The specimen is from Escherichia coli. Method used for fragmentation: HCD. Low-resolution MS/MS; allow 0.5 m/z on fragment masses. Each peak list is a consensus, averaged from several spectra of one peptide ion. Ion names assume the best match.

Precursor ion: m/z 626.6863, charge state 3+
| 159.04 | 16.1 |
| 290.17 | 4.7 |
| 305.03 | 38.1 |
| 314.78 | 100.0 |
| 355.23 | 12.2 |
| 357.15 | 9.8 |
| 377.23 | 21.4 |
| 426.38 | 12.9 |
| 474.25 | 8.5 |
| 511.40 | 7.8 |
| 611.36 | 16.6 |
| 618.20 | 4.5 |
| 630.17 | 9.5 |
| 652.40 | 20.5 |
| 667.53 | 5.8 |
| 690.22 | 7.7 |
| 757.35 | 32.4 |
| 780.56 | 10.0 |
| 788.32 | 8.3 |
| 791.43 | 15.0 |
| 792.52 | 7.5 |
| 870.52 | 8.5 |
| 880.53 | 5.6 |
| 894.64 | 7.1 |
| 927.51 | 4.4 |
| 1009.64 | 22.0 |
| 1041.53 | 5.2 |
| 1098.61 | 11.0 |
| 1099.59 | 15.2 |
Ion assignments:
290.17,y2
474.25,y4
314.78,y6 2+
757.35,y7
870.52,y8
927.51,y9
1041.53,y11
1098.61,y12
652.40,b6
780.56,b7
894.64,b9
611.36,y6-NH3
511.40,a5
Proposed peptides:
* LLLQALQGGGGLEPGLADR 0.99
Mods: none; Chemical formula: C82H140N24O26; Share of listed intensity explained: 53%; Backbone bonds with an ion: 10 of 18; Residues whose order the peaks leave open: L1-L6, P14-G15, L16-A17, D18-R19